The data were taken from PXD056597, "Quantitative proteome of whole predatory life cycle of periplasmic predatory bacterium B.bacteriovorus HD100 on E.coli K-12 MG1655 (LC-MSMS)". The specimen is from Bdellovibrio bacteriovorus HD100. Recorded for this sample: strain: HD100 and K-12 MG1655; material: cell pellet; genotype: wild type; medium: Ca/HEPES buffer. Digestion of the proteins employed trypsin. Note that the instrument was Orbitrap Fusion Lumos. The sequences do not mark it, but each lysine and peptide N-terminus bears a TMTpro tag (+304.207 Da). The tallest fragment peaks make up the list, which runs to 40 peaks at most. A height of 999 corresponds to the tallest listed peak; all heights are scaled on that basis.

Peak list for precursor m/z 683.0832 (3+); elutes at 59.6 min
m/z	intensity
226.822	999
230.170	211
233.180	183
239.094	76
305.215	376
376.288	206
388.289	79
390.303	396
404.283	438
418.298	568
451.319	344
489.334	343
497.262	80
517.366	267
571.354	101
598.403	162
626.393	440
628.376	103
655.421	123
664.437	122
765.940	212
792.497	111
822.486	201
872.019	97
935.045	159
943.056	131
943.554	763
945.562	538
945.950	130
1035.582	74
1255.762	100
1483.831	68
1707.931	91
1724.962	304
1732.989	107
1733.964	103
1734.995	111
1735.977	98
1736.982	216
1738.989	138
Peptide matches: {"VIFQNEEKK": 0.99}
Modified residues: only the fixed ones
Calculated monoisotopic mass: 2046.2295 Da
Bond coverage: 7 of 8
Precursor neutral mass: 2046.228 Da
Residues whose order the peaks leave open: E7-K8
Peak annotations: 305.22 cleaved tag, 376.29 a1, 404.28 b1, 451.32 y1, 517.37 b2, 571.35 y4²⁺, 628.38 y5²⁺, 664.44 b3, 765.94 y7²⁺, 792.50 b4, 822.49 y8²⁺, 1035.58 b6, 1255.76 y5